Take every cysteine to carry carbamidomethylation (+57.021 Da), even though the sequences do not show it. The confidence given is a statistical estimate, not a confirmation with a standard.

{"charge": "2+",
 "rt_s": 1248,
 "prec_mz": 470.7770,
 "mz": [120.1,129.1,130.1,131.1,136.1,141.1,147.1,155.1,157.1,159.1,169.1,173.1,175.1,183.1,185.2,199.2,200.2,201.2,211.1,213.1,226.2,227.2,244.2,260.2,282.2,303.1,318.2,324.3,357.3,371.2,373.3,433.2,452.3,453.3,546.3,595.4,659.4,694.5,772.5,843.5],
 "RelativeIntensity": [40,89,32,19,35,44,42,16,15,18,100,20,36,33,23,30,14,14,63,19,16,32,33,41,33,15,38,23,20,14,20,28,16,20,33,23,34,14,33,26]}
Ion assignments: {"y_1 +K": 147.1, "y_3 +GN": 318.2, "y_4 +D": 433.2, "y_5 +I": 546.3, "y_6 +I": 659.4, "y_7 +I": 772.5, "y_8 +A": 843.5, "b_2 +PA": 169.1, "b_3 +I": 282.2, "y_1-H2O": 129.1, "a_2": 141.1, "a_6": 595.4}
Top hit: PAIIIDGNK (prob. 99%)
Monoisotopic mass: 939.5389 Da | Mass error: +0.5 ppm | Intensity explained: 43% | Bond coverage: 7 of 8 | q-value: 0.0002 | Source protein: Bifunctional protein FolD (folD, P57557) | Measured neutral mass: 939.539 Da

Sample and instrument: The sample analysed here came from Buchnera aphidicola str. APS (Acyrthosiphon pisum). Recorded for this sample: strain: APS (symbiont of Acyrthosiphon pisum); material: Buchnera cells isolated from pea aphids; host: Acyrthosiphon pisum line LSR1, 4th instar. Digestion of the proteins employed trypsin. MS instrument: Orbitrap Fusion. The fragment scans are low resolution (about ±0.5 m/z).